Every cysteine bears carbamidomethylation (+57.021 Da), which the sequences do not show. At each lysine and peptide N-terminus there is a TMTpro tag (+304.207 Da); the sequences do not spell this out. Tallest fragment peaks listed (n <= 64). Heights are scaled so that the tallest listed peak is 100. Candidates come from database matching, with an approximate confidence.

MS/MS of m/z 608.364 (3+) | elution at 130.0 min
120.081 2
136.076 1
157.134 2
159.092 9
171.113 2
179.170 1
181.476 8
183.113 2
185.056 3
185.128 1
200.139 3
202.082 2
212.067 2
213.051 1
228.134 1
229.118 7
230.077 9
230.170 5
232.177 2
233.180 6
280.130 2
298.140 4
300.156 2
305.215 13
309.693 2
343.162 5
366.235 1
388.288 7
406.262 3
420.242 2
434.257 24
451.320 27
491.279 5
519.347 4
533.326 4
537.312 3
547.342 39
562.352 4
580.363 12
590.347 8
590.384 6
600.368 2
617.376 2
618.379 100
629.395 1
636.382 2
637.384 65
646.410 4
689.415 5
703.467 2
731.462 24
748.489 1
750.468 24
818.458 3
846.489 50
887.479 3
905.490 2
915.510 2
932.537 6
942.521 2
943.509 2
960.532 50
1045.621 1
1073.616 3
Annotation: 157.134 -> internal LA-CO, 171.113 -> internal IG, 185.128 -> internal LA, 200.139 -> internal NI-CO, 202.082 -> internal DN-CO, 228.134 -> internal NI, 229.118 -> internal ID, 230.077 -> internal DN, 300.156 -> internal AID, 305.215 -> tag ion, 343.162 -> internal IDN, 406.262 -> a(1), 434.257 -> b(1), 451.320 -> y(1), 519.347 -> a(2), 547.342 -> b(2), 562.352 -> y(2)-H2O, 580.363 -> y(2), 590.384 -> a(3), 600.368 -> b(3)-H2O, 618.379 -> b(3), 637.384 -> y(3), 703.467 -> a(4), 731.462 -> b(4), 750.468 -> y(4), 846.489 -> b(5), 932.537 -> a(6), 942.521 -> b(6)-H2O, 943.509 -> b(6)-NH3, 960.532 -> b(6), 1045.621 -> a(7), 1073.616 -> b(7)
Interpretation: ELAIDNIIGEK, probability 99%
Mods: only the fixed ones; Elemental formula: C69[13C]14H141N15[15N]4O25; Theoretical neutral mass: 1822.0697 Da; Explained intensity: 82%; Bonds covered: 10 of 10; Protein: Protein Aster-B (Gramd1b, Q80TI0); Position in protein: 318-328

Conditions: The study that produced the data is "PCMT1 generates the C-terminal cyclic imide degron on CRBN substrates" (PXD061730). Species in the dataset: Homo sapiens and Mus musculus. The sample was digested using trypsin. Note that the data were acquired on Orbitrap Eclipse with HCD fragmentation.